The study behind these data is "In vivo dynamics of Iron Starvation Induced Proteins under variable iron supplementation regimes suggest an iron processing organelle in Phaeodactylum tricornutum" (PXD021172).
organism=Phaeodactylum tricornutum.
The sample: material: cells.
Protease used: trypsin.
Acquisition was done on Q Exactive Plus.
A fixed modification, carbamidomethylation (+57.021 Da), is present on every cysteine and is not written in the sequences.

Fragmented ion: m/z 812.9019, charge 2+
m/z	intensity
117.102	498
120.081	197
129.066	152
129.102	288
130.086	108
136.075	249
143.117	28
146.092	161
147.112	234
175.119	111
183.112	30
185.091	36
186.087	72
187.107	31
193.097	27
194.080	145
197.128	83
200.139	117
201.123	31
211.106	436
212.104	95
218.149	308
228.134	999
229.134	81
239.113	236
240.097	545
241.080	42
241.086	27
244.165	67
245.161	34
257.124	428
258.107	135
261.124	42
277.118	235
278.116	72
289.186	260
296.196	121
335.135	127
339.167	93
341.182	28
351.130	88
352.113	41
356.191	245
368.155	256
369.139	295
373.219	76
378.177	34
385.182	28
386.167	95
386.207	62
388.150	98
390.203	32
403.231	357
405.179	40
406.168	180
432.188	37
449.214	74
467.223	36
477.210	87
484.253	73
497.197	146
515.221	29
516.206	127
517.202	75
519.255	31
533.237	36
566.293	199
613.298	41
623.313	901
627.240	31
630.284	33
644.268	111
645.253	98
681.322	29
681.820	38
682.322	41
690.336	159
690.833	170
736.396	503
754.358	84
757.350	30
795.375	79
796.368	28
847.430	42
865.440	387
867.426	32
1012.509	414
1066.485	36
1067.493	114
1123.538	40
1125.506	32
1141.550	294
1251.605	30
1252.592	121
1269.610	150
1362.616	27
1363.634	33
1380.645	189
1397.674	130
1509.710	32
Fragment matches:
147.112 y(1)
218.149 y(2)
289.186 y(3)
403.231 y(4)
566.293 y(5)
623.313 y(6)
736.396 y(7)
865.440 y(8)
1012.509 y(9)
1141.550 y(10)
1269.610 y(11)
1397.674 y(12)
228.134 b(2)
356.191 b(3)
484.253 b(4)
613.298 b(5)
129.102 y(1)-H2O
130.086 y(1)-NH3
201.123 y(2)-NH3
847.430 y(8)-H2O
1123.538 y(10)-H2O
1251.605 y(11)-H2O
1252.592 y(11)-NH3
1380.645 y(12)-NH3
690.336 y(12)-H2O 2+
754.358 y(13)-H2O 2+
211.106 b(2)-NH3
339.167 b(3)-NH3
467.223 b(4)-NH3
200.139 a(2)
186.087 internal-NA
240.097 internal-QE-H2O
257.124 internal-QQ
258.107 internal-QE
277.118 internal-EF
278.116 internal-YN
335.135 internal-GYN
368.155 internal-QQE-H2O
385.182 internal-QQQ
386.167 internal-QQE
390.203 internal-FEI
405.179 internal-QEF
406.168 internal-GYNA
533.237 internal-QQEF
120.081 immonium F
136.075 immonium Y
690.833 y(12)-H2O 2+ M+1
Proposed peptides:
- VQQQEFEIGYNAAK (confidence 99%)
Mods: none | Calculated monoisotopic mass: 1623.7893 Da | Mass error: -0.0 ppm | Intensity explained: 71% | Backbone bonds with an ion: 12 of 13 | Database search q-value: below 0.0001 | Protein match: Chaperonin GroEL, chloroplastic (groEL, A0T0H6) | Residues: 471-484 | Protein's organism: Phaeodactylum tricornutum